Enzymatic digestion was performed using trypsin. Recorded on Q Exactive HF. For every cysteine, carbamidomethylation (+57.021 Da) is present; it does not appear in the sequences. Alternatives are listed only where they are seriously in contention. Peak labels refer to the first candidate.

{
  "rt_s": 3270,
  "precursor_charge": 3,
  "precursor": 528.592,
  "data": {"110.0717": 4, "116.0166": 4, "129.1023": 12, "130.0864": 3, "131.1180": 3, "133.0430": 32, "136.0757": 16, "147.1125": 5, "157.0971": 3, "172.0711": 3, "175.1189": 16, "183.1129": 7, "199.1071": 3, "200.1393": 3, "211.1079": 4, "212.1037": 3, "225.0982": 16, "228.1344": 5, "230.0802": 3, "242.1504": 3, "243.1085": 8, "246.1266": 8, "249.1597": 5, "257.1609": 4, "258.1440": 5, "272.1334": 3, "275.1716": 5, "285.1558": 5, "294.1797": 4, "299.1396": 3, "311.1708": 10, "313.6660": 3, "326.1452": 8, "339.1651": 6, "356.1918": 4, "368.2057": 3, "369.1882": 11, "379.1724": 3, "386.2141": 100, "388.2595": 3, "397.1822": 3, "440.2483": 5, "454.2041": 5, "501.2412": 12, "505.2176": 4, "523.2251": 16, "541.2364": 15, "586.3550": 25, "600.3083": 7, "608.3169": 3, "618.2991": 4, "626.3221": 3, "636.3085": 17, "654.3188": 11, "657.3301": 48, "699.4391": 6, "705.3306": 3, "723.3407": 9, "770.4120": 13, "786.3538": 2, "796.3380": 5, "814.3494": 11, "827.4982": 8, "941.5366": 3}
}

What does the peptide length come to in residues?
The peptide is 15 residues long.

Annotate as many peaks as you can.
175.1189,y1 +R
386.2141,y3 +PN
501.2412,y4 +D
600.3083,y5 +V
657.3301,y6 +G
770.4120,y7 +I
225.0982,b2 +SH
326.1452,b3 +T
397.1822,b4 +A
454.2041,b5 +G
541.2364,b6 +S
654.3188,b7 +L
814.3494,b8 +C
705.3306,b14++
272.1334,y2-NH3
368.2057,y3-H2O
369.1882,y3-NH3
379.1724,b4-H2O
523.2251,b6-H2O
636.3085,b7-H2O
796.3380,b8-H2O
626.3221,a7
786.3538,a8
129.1023,GV-CO internal
157.0971,GV internal
212.1037,PN internal
258.1440,GSL internal
110.0717,Imm-H
133.0430,Imm-C(cam)

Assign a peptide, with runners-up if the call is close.
SHTAGSLCIGVDPNR
Confidence in the match: 0.99

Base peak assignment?
m/z: 386.2141 | Ion: y3 | Description: the last 3 residues (PNR), charge 1+

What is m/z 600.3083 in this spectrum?
m/z 600.3083 is due to y5, that is, the last 5 residues (VDPNR), charge 1+.

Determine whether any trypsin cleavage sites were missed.
Zero missed sites.